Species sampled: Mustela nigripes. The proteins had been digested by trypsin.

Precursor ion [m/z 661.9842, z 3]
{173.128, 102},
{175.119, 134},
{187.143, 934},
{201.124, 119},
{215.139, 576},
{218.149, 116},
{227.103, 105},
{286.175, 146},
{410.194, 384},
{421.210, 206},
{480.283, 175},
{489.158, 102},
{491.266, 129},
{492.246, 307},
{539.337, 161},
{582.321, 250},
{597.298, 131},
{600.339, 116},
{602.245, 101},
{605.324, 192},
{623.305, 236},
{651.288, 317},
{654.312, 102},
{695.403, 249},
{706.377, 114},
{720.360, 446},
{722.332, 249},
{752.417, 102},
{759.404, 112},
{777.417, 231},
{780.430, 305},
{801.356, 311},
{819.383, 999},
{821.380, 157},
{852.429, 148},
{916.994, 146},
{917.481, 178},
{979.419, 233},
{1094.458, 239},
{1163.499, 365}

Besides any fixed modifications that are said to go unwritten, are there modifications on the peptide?
Yes. On the peptide: carbamidomethylation on C11, carbamidomethylation on C14 and carbamidomethylation on C15.

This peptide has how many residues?
Peptide length = 18 residues.

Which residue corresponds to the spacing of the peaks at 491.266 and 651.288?
Delta = 160.022; match: cysteine (C) with carbamidomethylation (residue mass 160.031).

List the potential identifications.
1) TLAPPPEALDC(cam)PAC(cam)C(cam)LAK - 0.99

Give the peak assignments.
y2: 218.15
y4: 491.27
y5: 651.29
y6: 722.33
y7: 819.38
y7++: 410.19
y8: 979.42
y9: 1094.46
y14++: 801.36
b2: 215.14
b3: 286.18
b5: 480.28
b7: 706.38
b8: 777.42
y2-NH3: 201.12
b8-H2O: 759.40
a2: 187.14
PE internal: 227.10
PPPE internal: 421.21
C(cam)PAC(cam) internal: 489.16
PPPEA internal: 492.25
PAC(cam)C(cam)L internal: 602.25
PPEALD internal: 623.31

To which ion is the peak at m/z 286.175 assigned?
You are looking at b3 at m/z 286.175, which corresponds to the first 3 residues (TLA), charge 1+.

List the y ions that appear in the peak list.
y2, y4, y5, y6, y7, y8, y9 and y14.

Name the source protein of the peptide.
Calicin (CCIN, M3Z4A1, Mustela putorius), residues 562 to 579.